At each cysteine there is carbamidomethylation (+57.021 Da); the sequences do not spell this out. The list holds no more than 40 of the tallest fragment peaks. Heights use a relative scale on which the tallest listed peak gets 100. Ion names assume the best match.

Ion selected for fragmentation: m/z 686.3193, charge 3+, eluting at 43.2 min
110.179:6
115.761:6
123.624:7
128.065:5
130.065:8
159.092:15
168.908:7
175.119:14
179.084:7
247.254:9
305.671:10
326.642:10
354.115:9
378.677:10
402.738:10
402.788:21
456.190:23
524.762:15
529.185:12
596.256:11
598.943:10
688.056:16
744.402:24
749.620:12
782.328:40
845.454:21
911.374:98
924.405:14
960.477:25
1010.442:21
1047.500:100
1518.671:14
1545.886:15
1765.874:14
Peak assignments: 175.12 = y1 | 744.40 = y6 | 845.45 = y7 | 960.48 = y8 | 1047.50 = y9 | 596.26 = b4 | 782.33 = b5 | 911.37 = b6 | 456.19 = b6^2 | 1010.44 = b7 | 159.09 = Imm-W
Best candidate: REM(ox)YWEVSDTDQNLVR (99%)
Molecular formula: C87H133N25O31S
Error: +2.0 ppm
Intensity explained: 61%
Bonds covered: 8 of 15
Source protein: PiggyBac transposable element-derived protein 1 (PGBD1, Q96JS3)
Protein positions: 475-490
Observed mass: 2055.936 Da
Residues the ladder does not order: R1-Y4, D11-V15

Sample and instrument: Sample species: Homo sapiens. Protein cleavage by trypsin. Peptides were fragmented with HCD.